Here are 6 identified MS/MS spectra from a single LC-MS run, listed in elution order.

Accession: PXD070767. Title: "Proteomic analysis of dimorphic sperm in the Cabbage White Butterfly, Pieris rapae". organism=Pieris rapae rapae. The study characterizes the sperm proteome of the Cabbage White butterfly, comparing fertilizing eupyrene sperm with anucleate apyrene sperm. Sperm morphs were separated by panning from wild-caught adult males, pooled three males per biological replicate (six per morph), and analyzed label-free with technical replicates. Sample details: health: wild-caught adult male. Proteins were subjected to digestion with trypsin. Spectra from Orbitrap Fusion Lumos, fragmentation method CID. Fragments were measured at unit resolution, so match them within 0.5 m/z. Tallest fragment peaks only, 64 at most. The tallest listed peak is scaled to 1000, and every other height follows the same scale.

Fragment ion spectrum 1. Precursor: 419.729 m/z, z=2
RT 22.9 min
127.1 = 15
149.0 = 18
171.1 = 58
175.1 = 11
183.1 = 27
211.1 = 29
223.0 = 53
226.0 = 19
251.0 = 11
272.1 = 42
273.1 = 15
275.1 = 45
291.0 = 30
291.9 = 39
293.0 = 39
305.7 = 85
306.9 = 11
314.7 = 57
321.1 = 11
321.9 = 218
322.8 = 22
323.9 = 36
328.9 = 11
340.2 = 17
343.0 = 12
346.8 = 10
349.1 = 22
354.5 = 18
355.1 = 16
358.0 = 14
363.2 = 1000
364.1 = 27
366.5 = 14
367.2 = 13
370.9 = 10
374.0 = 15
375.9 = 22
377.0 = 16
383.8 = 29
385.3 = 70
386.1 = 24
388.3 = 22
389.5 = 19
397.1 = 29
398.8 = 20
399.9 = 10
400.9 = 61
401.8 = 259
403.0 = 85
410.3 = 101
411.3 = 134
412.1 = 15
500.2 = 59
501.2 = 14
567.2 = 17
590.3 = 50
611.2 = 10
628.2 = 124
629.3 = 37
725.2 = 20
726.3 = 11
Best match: LPQNNPR [0.99]
Matched peaks: 183.1 a2 | 211.1 b2 | 272.1 y2 | 314.7 y5(2+) | 321.9 b3-NH3 | 363.2 y6(2+) | 410.3 p-H2O(2+) | 500.2 y4 | 501.2 y4 iso1 | 628.2 y5 | 629.3 y5 iso1

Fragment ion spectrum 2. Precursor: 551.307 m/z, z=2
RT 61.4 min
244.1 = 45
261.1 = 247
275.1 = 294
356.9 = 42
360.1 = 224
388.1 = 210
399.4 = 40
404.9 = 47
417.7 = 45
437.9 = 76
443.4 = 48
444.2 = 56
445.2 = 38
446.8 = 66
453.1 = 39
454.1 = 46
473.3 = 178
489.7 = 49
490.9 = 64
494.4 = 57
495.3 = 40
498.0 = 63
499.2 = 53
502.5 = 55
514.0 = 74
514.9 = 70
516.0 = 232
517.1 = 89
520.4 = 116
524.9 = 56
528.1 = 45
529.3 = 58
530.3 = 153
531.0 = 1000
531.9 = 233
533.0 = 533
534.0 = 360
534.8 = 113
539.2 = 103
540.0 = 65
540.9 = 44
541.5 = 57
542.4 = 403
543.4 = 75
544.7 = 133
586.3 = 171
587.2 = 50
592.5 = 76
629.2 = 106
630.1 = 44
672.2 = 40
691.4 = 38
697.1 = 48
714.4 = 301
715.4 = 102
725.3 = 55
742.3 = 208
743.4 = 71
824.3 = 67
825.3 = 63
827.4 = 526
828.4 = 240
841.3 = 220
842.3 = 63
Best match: NC[Carbamidomethyl]LQLLVNK [0.99]
Matched peaks: 244.1 y2-NH3 | 261.1 y2 | 275.1 b2 | 360.1 y3 or a3 | 388.1 b3 | 473.3 y4 | 516.0 b4 | 517.1 b4 iso1 | 542.4 p-H2O(2+) | 586.3 y5 | 587.2 y5 iso1 | 629.2 b5 | 630.1 b5 iso1 | 714.4 y6 | 715.4 y6 iso1 | 725.3 b6-NH3 | 742.3 b6 | 743.4 b6 iso1 | 824.3 b7-NH3 | 827.4 y7 | 828.4 y7 iso1 | 841.3 b7 | 842.3 b7 iso1

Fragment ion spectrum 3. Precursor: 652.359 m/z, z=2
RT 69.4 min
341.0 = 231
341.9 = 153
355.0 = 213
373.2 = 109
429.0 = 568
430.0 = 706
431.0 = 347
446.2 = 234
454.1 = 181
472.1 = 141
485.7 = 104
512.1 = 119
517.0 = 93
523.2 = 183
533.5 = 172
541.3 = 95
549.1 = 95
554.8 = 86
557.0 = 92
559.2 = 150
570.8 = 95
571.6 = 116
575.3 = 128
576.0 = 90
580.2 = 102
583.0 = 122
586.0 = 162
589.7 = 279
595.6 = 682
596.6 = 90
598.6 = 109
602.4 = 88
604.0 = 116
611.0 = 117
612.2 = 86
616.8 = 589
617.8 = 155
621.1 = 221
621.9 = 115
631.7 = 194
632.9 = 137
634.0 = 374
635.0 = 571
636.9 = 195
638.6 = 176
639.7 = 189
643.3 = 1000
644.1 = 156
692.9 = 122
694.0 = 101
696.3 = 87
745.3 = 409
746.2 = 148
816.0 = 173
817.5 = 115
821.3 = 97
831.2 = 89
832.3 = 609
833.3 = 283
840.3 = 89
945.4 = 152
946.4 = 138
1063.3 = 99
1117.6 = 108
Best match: VSATLSGLEGELK [0.99]
Matched peaks: 341.0 b4-H2O | 373.2 y7(2+) | 446.2 y4 | 454.1 b5-H2O | 472.1 b5 | 541.3 b6-H2O | 559.2 b6 | 575.3 y5 | 643.3 p-H2O(2+) | 745.3 y7 | 746.2 y7 iso1 | 832.3 y8 | 833.3 y8 iso1 | 840.3 b9-H2O | 945.4 y9 | 1117.6 y11

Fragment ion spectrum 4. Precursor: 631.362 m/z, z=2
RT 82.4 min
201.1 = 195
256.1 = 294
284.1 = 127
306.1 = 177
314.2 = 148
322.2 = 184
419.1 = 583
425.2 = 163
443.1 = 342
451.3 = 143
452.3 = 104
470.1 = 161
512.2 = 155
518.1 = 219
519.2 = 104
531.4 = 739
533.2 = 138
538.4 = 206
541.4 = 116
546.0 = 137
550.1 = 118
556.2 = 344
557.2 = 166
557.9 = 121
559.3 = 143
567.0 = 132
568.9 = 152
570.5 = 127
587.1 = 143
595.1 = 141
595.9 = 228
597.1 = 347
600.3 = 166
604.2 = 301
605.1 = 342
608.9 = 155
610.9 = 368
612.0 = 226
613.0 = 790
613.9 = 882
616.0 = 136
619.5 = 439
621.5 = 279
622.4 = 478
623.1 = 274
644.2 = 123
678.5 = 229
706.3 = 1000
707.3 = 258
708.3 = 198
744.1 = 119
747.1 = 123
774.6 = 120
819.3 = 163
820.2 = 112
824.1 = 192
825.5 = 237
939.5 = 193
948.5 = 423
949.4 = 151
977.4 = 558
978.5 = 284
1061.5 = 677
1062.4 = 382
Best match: TVLEISTVIMR [0.99]
Matched peaks: 201.1 b2 | 306.1 y2 | 314.2 b3 | 419.1 y3 | 425.2 b4-H2O | 443.1 b4 | 518.1 y4 | 531.4 y9(2+) | 556.2 b5 | 557.2 b5 iso1 | 619.5 y5 | 622.4 p-H2O(2+) | 706.3 y6 | 707.3 y6 iso1 | 819.3 y7 | 825.5 b8-H2O | 948.5 y8 | 949.4 y8 iso1 | 1061.5 y9 | 1062.4 y9 iso1

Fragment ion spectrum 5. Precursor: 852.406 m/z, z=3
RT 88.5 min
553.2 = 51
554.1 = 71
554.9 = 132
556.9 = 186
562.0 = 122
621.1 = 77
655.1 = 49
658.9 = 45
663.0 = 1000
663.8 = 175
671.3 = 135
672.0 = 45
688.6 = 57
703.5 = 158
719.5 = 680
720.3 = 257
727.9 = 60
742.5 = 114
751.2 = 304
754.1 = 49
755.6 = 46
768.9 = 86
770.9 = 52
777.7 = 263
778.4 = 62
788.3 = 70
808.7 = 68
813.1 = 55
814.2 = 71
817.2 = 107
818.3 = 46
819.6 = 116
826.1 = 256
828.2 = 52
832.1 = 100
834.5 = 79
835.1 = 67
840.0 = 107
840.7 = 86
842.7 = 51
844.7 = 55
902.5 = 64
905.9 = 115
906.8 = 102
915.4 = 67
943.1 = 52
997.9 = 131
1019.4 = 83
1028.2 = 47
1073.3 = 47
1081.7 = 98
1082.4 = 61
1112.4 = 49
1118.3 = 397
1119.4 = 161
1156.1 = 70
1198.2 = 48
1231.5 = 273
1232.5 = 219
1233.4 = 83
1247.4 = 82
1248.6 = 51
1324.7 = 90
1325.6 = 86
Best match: TGC[Carbamidomethyl]GGEPSC[Carbamidomethyl]LVLPDPLC[Carbamidomethyl]APSQLAR [0.90]
Matched peaks: 556.9 y10(2+) | 562.0 b6 | 663.0 y12(2+) | 671.3 y6 | 719.5 y13(2+) | 742.5 y7 | 768.9 y14(2+) | 770.9 b15(2+) | 902.5 y8 | 905.9 y16(2+) | 943.1 b18(2+) | 997.9 y18(2+) | 1019.4 b10 | 1081.7 y20-H2O(2+) | 1112.4 y10 | 1118.3 b11 | 1119.4 b11 iso1 | 1231.5 b12 | 1232.5 b12 iso1 | 1324.7 y12 | 1325.6 y12 iso1

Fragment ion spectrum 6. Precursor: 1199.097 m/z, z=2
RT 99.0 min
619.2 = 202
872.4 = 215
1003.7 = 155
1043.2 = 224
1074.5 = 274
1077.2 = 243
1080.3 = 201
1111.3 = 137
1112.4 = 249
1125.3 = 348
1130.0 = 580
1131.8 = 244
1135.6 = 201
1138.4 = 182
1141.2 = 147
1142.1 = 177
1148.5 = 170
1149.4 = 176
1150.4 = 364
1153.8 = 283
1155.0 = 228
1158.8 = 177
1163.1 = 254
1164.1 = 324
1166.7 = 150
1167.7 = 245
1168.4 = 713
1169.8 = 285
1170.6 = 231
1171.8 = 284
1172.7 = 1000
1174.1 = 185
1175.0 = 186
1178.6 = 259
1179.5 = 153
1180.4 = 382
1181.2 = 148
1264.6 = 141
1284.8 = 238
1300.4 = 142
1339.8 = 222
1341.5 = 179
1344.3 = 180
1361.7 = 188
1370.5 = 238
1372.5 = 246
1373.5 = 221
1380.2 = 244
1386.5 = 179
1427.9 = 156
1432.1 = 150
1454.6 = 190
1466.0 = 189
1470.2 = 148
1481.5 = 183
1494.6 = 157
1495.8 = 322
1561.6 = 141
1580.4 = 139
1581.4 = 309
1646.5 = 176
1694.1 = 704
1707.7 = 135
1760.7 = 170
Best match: TYGDTVQANYLDLAADEALVVR [0.90]
Matched peaks: 619.2 b6-H2O | 872.4 y8 | 1148.5 y21(2+) | 1171.8 y11 | 1284.8 y12 | 1341.5 b12 | 1454.6 b13 | 1561.6 y14